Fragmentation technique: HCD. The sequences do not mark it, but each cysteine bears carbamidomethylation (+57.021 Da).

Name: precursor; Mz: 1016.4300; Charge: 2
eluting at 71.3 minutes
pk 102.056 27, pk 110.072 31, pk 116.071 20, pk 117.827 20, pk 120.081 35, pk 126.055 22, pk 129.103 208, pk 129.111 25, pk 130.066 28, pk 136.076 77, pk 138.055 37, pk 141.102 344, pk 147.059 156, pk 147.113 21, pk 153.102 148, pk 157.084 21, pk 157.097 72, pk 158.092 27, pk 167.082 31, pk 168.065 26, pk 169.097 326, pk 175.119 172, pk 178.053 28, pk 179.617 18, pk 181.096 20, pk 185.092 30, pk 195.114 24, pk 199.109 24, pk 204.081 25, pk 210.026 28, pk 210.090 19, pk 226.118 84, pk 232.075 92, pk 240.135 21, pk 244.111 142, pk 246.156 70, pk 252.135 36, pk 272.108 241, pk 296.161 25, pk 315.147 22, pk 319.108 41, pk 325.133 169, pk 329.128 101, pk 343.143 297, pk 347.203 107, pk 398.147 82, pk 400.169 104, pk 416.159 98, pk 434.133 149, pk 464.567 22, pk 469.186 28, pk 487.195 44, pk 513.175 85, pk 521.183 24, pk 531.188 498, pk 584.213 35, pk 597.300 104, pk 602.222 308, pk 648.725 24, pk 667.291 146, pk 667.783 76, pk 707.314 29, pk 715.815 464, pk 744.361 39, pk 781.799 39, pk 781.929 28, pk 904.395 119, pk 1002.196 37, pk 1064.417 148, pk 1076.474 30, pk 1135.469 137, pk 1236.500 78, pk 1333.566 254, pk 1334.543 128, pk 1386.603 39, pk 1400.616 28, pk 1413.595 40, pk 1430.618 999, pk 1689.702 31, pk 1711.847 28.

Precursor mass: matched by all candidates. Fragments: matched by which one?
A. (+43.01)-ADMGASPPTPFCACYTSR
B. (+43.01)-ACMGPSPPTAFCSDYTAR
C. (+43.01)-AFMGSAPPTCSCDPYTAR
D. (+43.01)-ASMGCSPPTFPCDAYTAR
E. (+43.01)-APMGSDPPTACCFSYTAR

Answer: E

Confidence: fairly confident, 90%
Annotation: y1 +R = 175.119; y2 +A = 246.156; y3 +T = 347.203; y5 +SY = 597.300; y6 +F = 744.361; y7 +C = 904.395; y8 +C = 1064.417; y9 +A = 1135.469; y10 +T = 1236.500; y11 +P = 1333.566; y11(2+) = 667.291; y12 +P = 1430.618; y12(2+) = 715.815; y15 +GSD = 1689.702; b3 +(+43.01)-APM = 343.143; b4 +G = 400.169; b5 +S = 487.195; b6 +D = 602.222; y1-NH3 = 158.092; y12-NH3 = 1413.595; b3-H2O = 325.133; b5-H2O = 469.186; b6-H2O = 584.213; a3 = 315.147; internal PT-H2O = 181.096; internal PP = 195.114; internal PT = 199.109; internal AC-CO = 204.081; internal AC = 232.075; internal PPT = 296.161; imm. F = 120.081; imm. Y = 136.076